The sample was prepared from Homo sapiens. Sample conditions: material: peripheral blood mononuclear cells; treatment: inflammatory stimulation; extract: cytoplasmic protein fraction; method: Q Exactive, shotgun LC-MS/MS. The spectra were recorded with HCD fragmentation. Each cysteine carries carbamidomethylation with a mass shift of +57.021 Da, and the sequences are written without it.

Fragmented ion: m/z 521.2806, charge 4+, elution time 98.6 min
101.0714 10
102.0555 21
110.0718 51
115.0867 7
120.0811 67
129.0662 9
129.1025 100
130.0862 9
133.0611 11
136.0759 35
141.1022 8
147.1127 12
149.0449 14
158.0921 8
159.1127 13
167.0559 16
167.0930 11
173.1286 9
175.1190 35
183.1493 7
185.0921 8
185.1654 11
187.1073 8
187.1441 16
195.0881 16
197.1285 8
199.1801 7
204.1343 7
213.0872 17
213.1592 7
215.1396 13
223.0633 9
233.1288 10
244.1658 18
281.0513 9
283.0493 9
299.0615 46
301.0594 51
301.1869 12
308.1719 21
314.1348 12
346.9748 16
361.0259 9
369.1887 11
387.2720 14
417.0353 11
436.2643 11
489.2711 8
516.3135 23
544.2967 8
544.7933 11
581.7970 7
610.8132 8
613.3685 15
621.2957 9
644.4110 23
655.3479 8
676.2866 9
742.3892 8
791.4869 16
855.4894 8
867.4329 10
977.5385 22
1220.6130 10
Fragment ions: 175.12: y1; 387.27: y3; 516.31: y4; 644.41: y5; 791.49: y6; 977.54: y8; 489.27: y8++; 1220.61: y10; 610.81: y10++; 436.26: b4; 369.19: b10+++; 581.80: b11++; 158.09: y1-NH3; 544.30: y9-H2O++; 544.79: y9-NH3++; 141.10: b3-H2O++; 308.17: internal LGH; 314.13: internal PDT; 101.07: Q immonium; 102.06: E immonium; 110.07: H immonium; 120.08: F immonium
Assignment: KLGHPDTLN(deam)QGEFKELVR
Conf.: 0.60
Alternative assignments: KLGHPDTLNQ(deam)GEFKELVR (prob. 0.40)
Same sequence; the site is what is uncertain.
Source protein: Protein S100-A9 (S100A9, P06702)